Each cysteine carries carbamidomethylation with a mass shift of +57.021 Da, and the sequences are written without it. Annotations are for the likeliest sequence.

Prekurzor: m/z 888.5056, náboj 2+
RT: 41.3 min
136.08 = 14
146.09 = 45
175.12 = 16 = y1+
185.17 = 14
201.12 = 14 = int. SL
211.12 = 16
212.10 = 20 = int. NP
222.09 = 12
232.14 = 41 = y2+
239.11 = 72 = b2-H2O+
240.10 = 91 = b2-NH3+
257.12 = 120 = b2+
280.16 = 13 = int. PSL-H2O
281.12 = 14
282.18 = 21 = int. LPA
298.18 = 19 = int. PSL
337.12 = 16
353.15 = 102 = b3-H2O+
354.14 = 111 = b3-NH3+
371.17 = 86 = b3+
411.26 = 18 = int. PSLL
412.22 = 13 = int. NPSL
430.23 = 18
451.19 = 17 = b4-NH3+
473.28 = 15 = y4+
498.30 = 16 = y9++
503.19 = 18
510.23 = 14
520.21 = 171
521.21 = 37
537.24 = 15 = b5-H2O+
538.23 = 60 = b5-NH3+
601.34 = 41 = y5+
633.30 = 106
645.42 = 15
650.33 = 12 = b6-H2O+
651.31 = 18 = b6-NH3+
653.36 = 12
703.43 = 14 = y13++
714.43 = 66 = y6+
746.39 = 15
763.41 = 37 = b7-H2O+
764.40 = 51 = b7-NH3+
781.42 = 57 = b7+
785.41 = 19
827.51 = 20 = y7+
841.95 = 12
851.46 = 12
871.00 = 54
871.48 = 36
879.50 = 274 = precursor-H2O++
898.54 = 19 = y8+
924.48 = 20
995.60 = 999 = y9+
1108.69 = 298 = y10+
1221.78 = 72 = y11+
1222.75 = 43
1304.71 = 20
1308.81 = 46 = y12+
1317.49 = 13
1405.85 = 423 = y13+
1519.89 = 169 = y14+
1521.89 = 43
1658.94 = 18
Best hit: QQNPSLLPALLQQIGR
Confidence: 99%
Could also be: none in contention
Modified residues: none | Elemental formula: C78H134N24O23 | Precursor mass error: -4.9 ppm | Backbone bonds with an ion: 13 of 15 | Precursor neutral mass: 1774.997 Da | Residues the ladder does not order: Q13-I14

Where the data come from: Biological source: Homo sapiens. Fragmentation was carried out by HCD.